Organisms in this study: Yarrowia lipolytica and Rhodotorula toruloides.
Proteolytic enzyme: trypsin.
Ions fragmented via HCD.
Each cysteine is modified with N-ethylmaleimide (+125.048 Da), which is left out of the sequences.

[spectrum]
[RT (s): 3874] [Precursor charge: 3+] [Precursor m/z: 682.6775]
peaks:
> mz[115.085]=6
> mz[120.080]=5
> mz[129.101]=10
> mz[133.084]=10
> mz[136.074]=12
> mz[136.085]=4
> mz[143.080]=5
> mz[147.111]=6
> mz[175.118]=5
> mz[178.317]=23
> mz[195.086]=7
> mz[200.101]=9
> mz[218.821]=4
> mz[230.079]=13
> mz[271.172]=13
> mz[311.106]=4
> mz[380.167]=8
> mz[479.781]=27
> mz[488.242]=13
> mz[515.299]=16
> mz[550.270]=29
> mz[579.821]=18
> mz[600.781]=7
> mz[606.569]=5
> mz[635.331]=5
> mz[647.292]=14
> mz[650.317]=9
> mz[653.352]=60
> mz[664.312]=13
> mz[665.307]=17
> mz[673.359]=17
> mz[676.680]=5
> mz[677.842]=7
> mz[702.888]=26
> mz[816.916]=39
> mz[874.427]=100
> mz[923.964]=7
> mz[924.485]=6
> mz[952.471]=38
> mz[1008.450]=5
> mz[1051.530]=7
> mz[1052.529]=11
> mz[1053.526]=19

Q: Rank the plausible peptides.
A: AAGVDCVFEAPPAAPPRPR
Certainty: confident

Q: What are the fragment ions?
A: y1 at 175.118, y9++ at 479.781, y10++ at 515.299, y11++ at 579.821, y12++ at 653.352, y13++ at 702.888, y14++ at 816.916, y15++ at 874.427, y16++ at 923.964, y17++ at 952.471, b2 at 143.080, b3 at 200.101, a2 at 115.085, p-H2O+++ at 676.680, F immonium at 120.080